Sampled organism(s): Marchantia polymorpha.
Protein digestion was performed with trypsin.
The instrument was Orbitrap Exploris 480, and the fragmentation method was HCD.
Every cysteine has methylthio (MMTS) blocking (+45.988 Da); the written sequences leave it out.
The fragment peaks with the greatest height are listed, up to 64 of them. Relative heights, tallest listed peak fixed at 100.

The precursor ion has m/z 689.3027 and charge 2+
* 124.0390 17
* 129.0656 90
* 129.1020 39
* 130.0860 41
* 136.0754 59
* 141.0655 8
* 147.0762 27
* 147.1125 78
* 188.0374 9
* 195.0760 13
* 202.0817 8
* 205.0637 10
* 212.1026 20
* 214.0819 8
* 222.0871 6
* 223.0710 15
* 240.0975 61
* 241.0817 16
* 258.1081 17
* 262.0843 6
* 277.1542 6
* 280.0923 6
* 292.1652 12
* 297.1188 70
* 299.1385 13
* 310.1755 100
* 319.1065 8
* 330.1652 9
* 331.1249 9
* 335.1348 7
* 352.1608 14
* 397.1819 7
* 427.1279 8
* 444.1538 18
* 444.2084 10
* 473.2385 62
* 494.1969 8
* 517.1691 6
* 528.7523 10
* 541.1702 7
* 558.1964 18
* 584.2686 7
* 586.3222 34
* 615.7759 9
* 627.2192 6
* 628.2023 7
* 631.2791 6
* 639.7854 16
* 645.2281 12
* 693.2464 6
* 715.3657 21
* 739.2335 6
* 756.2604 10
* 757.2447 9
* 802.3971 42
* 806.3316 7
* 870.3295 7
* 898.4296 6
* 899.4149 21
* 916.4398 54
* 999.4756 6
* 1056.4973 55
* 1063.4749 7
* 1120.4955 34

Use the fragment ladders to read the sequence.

The neutral mass is 1376.591 Da for the 2+ precursor at m/z 689.3027.

The y ladder begins at 19.018 (water plus a proton) and is read from the C-terminus:
y1 147.1125: +128.0947 = K
y2 310.1755: +163.0630 = Y
y3 473.2385: +163.0630 = Y
y4 586.3222: +113.0837 = L/I
y5 715.3657: +129.0435 = E
y6 802.3971: +87.0314 = S
y7 916.4398: +114.0427 = N
y8 1063.4749: +147.0351 = M(+15.99)
y9 1120.4955: +57.0206 = G
Mass difference, last y ion to MH+: 257.10 = a gap that could be A + W, or E + Q

Partial sequence: [gap 257.10]GM[+15.9949]NSELYYK. Each L may be isoleucine.

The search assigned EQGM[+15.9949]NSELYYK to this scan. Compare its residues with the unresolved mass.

257.10 = EQ (calculated 257.101)
Calculated mass 1376.592 Da; observed 1376.591 Da.

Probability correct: 0.99
Ion assignments: [(310.18, "y2"), (147.11, "y1"), (297.12, "b3-H2O"), (473.24, "y3"), (240.10, "b2-H2O"), (136.08, "imm. Y"), (1056.50, "y9-CH4SO"), (916.44, "y7"), (802.40, "y6"), (130.09, "y1-NH3"), (129.10, "y1-H2O"), (586.32, "y4"), (1120.50, "y9"), (899.41, "y7-NH3"), (715.37, "y5"), (444.15, "b4-H2O"), (558.20, "b5-H2O"), (258.11, "b2"), (241.08, "b2-NH3"), (292.17, "y2-H2O"), (645.23, "b6-H2O"), (205.06, "int(GM[+15.9949])"), (444.21, "int(NSEL)"), (615.78, "y10-H2O^2"), (331.12, "int(NSE)"), (330.17, "int(SEL)"), (202.08, "int(NS)"), (319.11, "int(GM[+15.9949]N)"), (1063.47, "y8"), (277.15, "int(LY)"), (898.43, "y7-H2O"), (262.08, "int(M[+15.9949]N)"), (999.48, "y8-CH4SO")]